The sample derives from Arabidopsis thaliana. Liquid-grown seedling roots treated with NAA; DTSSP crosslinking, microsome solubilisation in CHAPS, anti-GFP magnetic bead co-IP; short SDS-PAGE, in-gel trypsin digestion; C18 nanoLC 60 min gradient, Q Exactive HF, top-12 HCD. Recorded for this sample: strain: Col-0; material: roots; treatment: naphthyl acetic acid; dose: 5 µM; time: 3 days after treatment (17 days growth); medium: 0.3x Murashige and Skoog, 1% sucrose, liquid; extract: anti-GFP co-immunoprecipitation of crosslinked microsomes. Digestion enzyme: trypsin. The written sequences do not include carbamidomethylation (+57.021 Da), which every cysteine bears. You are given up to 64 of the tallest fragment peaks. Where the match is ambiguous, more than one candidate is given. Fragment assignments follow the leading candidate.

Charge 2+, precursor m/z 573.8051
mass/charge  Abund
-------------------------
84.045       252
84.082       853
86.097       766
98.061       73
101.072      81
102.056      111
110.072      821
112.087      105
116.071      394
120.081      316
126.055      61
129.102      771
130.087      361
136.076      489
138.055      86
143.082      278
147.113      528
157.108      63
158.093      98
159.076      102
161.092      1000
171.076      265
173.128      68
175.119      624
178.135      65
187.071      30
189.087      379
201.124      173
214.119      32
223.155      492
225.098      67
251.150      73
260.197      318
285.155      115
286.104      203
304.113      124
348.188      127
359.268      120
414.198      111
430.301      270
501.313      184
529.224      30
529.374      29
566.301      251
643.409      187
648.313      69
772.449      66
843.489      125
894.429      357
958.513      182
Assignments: 147.113 (y1 +K), 260.197 (y2 +L), 359.268 (y3 +V), 430.301 (y4 +A), 529.374 (y5 +V), 643.409 (y6 +N), 772.449 (y7 +E), 843.489 (y8 +A), 958.513 (y9 +D), 189.087 (b2 +TS), 304.113 (b3 +D), 129.102 (y1-H2O), 130.087 (y1-NH3), 171.076 (b2-H2O), 286.104 (b3-H2O), 161.092 (a2), 285.155 (internal-NVA), 414.198 (internal-AENV), 84.045 (imm(E-H2O)), 84.082 (imm(K-NH3)), 86.097 (imm(L/I)), 102.056 (imm(E))
ID: TSDAENVAVLK - almost certain, 99%
Modified residues: none; Molecular formula: C48H83N13O19; Theoretical neutral mass: 1145.5928 Da; Precursor error: +2.5 ppm; Intensity explained: 56%; Bond coverage: 9 of 10